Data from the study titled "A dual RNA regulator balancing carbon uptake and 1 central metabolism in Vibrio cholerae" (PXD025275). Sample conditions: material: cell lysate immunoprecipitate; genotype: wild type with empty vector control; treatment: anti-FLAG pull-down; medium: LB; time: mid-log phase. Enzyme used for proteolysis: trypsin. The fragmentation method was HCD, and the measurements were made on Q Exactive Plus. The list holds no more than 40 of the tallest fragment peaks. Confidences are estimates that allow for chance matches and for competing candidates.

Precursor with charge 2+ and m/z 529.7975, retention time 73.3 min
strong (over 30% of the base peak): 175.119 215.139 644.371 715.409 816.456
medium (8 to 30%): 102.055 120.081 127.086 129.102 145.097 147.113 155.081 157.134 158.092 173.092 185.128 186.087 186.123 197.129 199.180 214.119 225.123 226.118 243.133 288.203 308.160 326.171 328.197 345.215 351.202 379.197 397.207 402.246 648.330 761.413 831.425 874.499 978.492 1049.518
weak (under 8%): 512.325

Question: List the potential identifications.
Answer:
- ELTALENLR - 0.99

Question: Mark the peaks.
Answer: a1 102.06, int(TA-CO) 145.10, int(TA-H2O) 155.08, int(AL-CO) 157.13, y1-NH3 158.09, int(TA) 173.09, y1 175.12, int(AL) 185.13, a2 215.14, b2-H2O 225.12, b2 243.13, y2 288.20, b3-H2O 326.17, b4-H2O 397.21, y3 402.25, y5 644.37, y6 715.41, y7 816.46

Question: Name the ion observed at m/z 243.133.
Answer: What appears at m/z 243.133 is b2, namely the first 2 residues (EL), charge 1+.